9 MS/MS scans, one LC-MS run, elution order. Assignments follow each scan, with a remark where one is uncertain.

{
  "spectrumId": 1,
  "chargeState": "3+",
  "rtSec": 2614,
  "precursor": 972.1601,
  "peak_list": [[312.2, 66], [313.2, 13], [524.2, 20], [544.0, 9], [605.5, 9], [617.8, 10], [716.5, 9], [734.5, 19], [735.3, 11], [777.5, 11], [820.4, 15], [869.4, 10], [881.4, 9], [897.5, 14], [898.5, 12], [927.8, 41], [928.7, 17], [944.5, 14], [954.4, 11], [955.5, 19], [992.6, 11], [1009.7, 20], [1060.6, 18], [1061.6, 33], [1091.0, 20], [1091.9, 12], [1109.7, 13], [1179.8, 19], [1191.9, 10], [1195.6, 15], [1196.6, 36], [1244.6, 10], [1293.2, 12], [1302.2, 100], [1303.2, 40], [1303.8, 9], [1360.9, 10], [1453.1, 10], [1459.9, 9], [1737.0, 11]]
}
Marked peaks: y2 = 312.2 | y4 = 524.2 | y6 = 734.5 | y7 = 897.5 | y11 = 1303.8 | y13 = 1459.9 | y17^2 = 992.6 | b18^2 = 1009.7 | b19^2 = 1091.0 | b21^2 = 1196.6 | b22^2 = 1244.6 | b23^2 = 1302.2 | y6-H2O = 716.5 | b16-H2O^2 = 869.4 | b23-H2O^2 = 1293.2 | y16^2 or b17^2 = 927.8 | y8 or b9 = 1060.6
Proposed peptide: DRFVTALKEEHQ(deam)VGSGVYYPIPN(deam)HR
Probability correct: 0.75
Other contenders: DRFVTALKEEHQVGSGVYYPIPN(deam)HR picked at isotope +1 (confidence 0.05)

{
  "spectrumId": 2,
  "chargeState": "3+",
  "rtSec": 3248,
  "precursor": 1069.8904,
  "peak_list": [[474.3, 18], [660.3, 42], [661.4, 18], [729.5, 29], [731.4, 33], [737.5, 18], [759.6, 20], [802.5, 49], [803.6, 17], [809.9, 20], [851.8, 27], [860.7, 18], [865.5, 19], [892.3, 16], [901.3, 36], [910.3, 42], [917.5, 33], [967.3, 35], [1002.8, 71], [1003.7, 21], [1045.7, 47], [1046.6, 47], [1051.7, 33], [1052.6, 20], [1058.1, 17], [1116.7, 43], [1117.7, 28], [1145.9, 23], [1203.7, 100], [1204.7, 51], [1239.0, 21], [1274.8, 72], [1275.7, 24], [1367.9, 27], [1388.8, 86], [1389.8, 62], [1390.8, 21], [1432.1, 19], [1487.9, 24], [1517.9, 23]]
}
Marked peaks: y4 = 474.3 | y5 = 660.3 | y6 = 731.4 | y7 = 802.5 | y8 = 917.5 | y9 = 1046.6 | y10 = 1117.7 | y12 = 1275.7 | y13 = 1389.8 | b8 = 737.5 | b9 = 865.5 | b16 = 1517.9 | b16^2 = 759.6 | b17^2 = 809.9 | b18^2 = 860.7 | b19^2 = 910.3 | b20^2 = 967.3 | b25^2 = 1203.7 | b27^2 = 1274.8 | b28^2 = 1367.9 | b29^2 = 1432.1 | b18-H2O^2 = 851.8 | b19-H2O^2 = 901.3 | b21^2 or y19^2 = 1002.8 | y5 M+1 = 661.4 | y7 M+1 = 803.6 | y13 M+1 = 1390.8
Proposed peptide: LTGTLGGHKPQGGSLLTTVNASAQ(deam)DAAWEGLR
Probability correct: 0.45
Other contenders: LTGTLGGHKPQGGSLLTTVN(deam)ASAQDAAWEGLR (confidence 0.20); LTGTLGGHKPQGGSLLTTVNASAQDAAWEGLR picked at isotope +1 (confidence 0.15); LTGTLGGHKPQ(deam)GGSLLTTVNASAQDAAWEGLR (confidence 0.10)
Species: Cutibacterium granulosum

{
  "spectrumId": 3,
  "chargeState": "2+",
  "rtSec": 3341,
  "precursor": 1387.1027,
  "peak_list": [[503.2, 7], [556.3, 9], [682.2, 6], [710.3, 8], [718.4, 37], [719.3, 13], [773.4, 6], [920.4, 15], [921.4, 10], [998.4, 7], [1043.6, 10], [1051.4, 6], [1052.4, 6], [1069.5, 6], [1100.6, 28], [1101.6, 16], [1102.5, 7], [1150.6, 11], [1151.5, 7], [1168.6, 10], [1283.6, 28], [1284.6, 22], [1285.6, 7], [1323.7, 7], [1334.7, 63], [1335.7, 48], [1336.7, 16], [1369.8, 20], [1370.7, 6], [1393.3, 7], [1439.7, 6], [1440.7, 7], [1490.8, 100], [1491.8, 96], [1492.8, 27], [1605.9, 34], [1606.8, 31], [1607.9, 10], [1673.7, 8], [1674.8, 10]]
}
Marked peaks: y6 = 718.4 | y9 = 1043.6 | y10 = 1100.6 | y12 = 1334.7 | y14 = 1490.8 | y15 = 1605.9 | b10 = 1069.5 | b11 = 1168.6 | b12 = 1283.6 | b14 = 1439.7 | b16 = 1673.7 | b6-H2O = 556.3 | b8-H2O = 773.4 | b9-H2O = 920.4 | b10-H2O = 1051.4 | b11-H2O = 1150.6 | y6 M+1 = 719.3 | b9-H2O M+1 = 921.4 | y10 M+1 = 1101.6 | b12 M+1 = 1284.6 | y12 M+1 = 1335.7 | y14 M+1 = 1491.8 | y15 M+1 = 1606.8 | b16 M+1 = 1674.8
Proposed peptide: EGVC(cam)GAC(cam)GFMVN(deam)GVPHGPLDNTPAC(cam)R
Probability correct: 0.90
Explained intensity: 80%

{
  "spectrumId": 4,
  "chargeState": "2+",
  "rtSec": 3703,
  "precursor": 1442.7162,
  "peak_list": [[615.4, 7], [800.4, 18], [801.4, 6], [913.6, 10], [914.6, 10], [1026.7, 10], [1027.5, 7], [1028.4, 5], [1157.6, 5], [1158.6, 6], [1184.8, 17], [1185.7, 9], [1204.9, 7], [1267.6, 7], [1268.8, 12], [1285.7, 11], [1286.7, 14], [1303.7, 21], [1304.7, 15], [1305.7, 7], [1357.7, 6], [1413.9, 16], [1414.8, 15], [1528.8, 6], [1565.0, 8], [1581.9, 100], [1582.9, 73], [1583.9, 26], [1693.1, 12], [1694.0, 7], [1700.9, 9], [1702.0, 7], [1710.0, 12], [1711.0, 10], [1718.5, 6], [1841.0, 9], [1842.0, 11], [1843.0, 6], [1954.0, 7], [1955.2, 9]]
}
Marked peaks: y7 = 615.4 | y10 = 800.4 | y11 = 913.6 | y12 = 1026.7 | y14 = 1184.8 | y17 = 1413.9 | y19 = 1581.9 | y20 = 1710.0 | y21 = 1841.0 | b12 = 1303.7 | b15 = 1528.8 | b17 = 1700.9 | y19-NH3 = 1565.0 | b11-H2O = 1157.6 | b11-NH3 = 1158.6 | b12-H2O = 1285.7 | b12-NH3 = 1286.7 | b19-NH3 = 1842.0 | y10 M+1 = 801.4 | y14 M+1 = 1185.7 | b12 M+1 = 1304.7 | y17 M+1 = 1414.8 | y19 M+1 = 1582.9 | b17 M+1 = 1702.0 | y20 M+1 = 1711.0 | b19-NH3 M+1 = 1843.0
Proposed peptide: LSTQVGANC(cam)LMQPAGGN(deam)GTLLGGASGVAPGK
Probability correct: 0.85
Explained intensity: 77%
Species: Cutibacterium granulosum

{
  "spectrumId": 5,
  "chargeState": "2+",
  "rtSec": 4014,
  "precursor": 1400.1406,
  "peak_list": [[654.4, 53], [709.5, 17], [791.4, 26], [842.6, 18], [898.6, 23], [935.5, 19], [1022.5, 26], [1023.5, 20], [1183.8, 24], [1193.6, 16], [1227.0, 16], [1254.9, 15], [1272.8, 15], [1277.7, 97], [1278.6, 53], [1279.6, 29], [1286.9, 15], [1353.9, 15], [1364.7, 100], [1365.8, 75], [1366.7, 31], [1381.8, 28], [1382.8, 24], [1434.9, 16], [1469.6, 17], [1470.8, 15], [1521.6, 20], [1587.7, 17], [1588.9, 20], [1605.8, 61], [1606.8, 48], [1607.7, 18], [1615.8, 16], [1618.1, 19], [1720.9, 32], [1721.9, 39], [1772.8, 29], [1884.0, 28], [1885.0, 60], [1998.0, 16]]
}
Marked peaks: y6 = 654.4 | y7 = 791.4 | y9 = 935.5 | y10 = 1022.5 | y13 = 1277.7 | y14 = 1364.7 | y16 = 1605.8 | y17 = 1720.9 | y18 = 1884.0 | b10 = 1193.6 | b12 = 1434.9 | y16-H2O = 1587.7 | y16-NH3 = 1588.9 | b8-NH3 = 898.6 | y10 M+1 = 1023.5 | y13 M+1 = 1278.6 | y14 M+1 = 1365.8 | y16 M+1 = 1606.8 | y17 M+1 = 1721.9
Proposed peptide: GIADQWMLYDQISPSASGSHGFSMGR picked at isotope +1
Probability correct: 0.90
Explained intensity: 63%

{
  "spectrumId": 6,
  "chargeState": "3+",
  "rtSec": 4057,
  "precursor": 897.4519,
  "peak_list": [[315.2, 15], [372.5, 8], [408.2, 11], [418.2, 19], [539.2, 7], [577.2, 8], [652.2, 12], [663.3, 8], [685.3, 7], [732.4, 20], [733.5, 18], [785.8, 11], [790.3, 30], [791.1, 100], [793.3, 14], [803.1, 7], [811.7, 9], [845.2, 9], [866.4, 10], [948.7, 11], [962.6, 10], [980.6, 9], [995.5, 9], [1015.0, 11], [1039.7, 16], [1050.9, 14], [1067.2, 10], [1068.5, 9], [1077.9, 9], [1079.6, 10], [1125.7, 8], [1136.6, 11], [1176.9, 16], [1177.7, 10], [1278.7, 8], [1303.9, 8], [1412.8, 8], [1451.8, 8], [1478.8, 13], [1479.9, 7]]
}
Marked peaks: y4 = 418.2 | y7 = 732.4 | y14 = 1451.8 | y16^2 = 811.7 | b5 = 408.2 | b6 = 539.2 | b7 = 652.2 | b9 = 866.4 | b12 = 1125.7 | b21^2 = 1015.0 | b23^2 = 1136.6 | y21-H2O^2 = 1067.2
Proposed peptide: AGAHAMIDVSDGLIADLGHIAQN(deam)SGVR picked at isotope +1
Probability correct: 0.80
Other contenders: AGAHAMIDVSDGLIADLGHIAQ(deam)NSGVR picked at isotope +1 (confidence 0.10)
Species: Cutibacterium granulosum

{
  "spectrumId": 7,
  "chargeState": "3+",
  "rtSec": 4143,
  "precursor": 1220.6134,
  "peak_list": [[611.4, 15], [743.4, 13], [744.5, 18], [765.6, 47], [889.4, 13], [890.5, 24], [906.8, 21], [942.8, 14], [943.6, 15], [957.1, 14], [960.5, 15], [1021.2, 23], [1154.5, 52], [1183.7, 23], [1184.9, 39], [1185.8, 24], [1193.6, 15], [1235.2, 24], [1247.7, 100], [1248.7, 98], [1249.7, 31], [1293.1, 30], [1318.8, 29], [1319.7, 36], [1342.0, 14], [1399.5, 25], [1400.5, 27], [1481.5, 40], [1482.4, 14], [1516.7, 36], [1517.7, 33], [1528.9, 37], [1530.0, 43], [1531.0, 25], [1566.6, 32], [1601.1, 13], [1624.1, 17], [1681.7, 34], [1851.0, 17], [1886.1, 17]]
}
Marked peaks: y9 = 743.4 | y10 = 890.5 | y13 = 1247.7 | y14 = 1318.8 | y16 = 1528.9 | y19^2 = 906.8 | y20^2 = 957.1 | y21^2 = 1021.2 | y25^2 = 1235.2 | y26^2 = 1293.1 | y27^2 = 1342.0 | y29^2 = 1481.5 | y31^2 = 1566.6 | y32^2 = 1624.1 | y27-H2O^3 = 889.4 | b9-NH3 = 960.5 | y7-H2O or b6-NH3 = 611.4 | b29^2 or y30^2 = 1516.7 | y13 M+1 = 1248.7 | y16 M+1 = 1530.0
Proposed peptide: VTVNDVAYDVDVDVDKTPN(deam)APLAPIM(ox)FGGGSGPALK
Probability correct: 0.40

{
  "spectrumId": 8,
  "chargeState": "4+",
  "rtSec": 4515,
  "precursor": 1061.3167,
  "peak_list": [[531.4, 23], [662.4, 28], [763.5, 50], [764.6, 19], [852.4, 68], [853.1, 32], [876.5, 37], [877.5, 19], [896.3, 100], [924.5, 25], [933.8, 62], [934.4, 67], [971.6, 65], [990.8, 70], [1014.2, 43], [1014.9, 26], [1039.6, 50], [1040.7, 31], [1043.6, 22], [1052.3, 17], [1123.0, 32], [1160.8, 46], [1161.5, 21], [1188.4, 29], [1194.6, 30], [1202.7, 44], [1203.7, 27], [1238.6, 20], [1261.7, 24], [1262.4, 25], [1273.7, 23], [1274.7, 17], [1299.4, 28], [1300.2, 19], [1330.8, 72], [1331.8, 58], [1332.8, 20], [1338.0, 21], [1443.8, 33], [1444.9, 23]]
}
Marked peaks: y5 = 531.4 | y6 = 662.4 | y7 = 763.5 | y8 = 876.5 | y9 = 1039.6 | y10 = 1202.7 | y11 = 1273.7 | y12 = 1330.8 | y13 = 1443.8 | y24^2 = 1338.0 | y35^3 = 1262.4 | y36^3 = 1300.2 | b24^3 = 852.4 | b26^3 = 933.8 | b27^3 = 971.6 | b29^3 = 1014.2 | b32^3 = 1160.8 | b35^3 = 1261.7 | b20-H2O^2 = 1043.6 | y7 M+1 = 764.6 | y8 M+1 = 877.5 | y9 M+1 = 1040.7 | y10 M+1 = 1203.7 | y11 M+1 = 1274.7 | y12 M+1 = 1331.8 | y13 M+1 = 1444.9
Proposed peptide: VLMLSTNNILKPADGRPVALPSHEMIIGAYYLTMALDGR picked at isotope +1
Probability correct: 0.80

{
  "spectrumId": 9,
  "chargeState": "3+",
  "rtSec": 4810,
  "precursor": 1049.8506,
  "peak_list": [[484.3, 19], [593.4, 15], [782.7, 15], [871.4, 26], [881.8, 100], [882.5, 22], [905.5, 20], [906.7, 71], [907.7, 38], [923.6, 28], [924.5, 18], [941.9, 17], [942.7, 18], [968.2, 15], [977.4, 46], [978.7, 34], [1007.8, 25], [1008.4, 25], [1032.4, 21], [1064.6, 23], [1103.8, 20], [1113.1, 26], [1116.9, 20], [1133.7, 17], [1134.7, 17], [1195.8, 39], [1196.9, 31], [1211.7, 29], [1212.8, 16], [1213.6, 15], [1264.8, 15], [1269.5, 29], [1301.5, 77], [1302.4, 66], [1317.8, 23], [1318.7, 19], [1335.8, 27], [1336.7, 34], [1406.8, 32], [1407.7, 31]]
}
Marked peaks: y5 = 593.4 | y10 = 1064.6 | y11 = 1211.7 | y16^2 = 871.4 | y17^2 = 906.7 | y18^2 = 941.9 | y19^2 = 1007.8 | b8 = 923.6 | b10 = 1133.7 | b11 = 1264.8 | b12 = 1335.8 | b13 = 1406.8 | y21-H2O^2 = 1103.8 | b8-H2O = 905.5 | b8 M+1 = 924.5 | y11 M+1 = 1212.8 | b13 M+1 = 1407.7
Proposed peptide: IDALTFDFPIMAAPMDSVM(ox)SPSTVIEFGK picked at isotope +1
Probability correct: 0.45
Other contenders: IDALTFDFPIMAAPM(ox)DSVMSPSTVIEFGK picked at isotope +1 (confidence 0.40)

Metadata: The sample was sourced from Cutibacterium granulosum DSM 20700. Digest: trypsin. The instrument was Orbitrap Fusion Lumos, and the fragmentation method was CID. The fragment scans are low resolution (about ±0.5 m/z).